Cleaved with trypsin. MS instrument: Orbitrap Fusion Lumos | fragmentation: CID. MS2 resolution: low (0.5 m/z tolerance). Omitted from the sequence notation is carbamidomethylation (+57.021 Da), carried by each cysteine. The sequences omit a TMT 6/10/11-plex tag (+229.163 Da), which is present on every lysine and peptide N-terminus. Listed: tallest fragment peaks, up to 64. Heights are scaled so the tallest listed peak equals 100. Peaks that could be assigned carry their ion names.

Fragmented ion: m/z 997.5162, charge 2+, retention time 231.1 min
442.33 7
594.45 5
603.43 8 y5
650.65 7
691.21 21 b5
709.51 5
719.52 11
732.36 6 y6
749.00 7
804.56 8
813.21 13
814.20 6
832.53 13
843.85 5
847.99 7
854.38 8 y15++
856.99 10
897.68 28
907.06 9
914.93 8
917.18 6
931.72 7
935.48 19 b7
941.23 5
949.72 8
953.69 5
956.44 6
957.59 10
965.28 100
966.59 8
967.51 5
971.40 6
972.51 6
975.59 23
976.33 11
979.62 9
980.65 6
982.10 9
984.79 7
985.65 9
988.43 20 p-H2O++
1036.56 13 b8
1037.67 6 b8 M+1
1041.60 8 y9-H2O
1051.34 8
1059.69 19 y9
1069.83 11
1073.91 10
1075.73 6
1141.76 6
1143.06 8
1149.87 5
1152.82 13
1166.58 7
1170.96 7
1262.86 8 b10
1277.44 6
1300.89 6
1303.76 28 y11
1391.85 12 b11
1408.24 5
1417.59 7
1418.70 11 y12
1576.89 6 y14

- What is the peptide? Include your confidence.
  GMGTDEDTLIEILTTR, probability 99%

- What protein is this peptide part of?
  Annexin A3 (Anxa3, P14669), residues 106 to 121.

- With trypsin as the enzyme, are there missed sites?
  No missed cleavages.

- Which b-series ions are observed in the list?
  b5, b7, b8, b10 and b11.

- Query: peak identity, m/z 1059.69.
  Peak m/z 1059.69 -> y9: the last 9 residues (TLIEILTTR), charge 1+.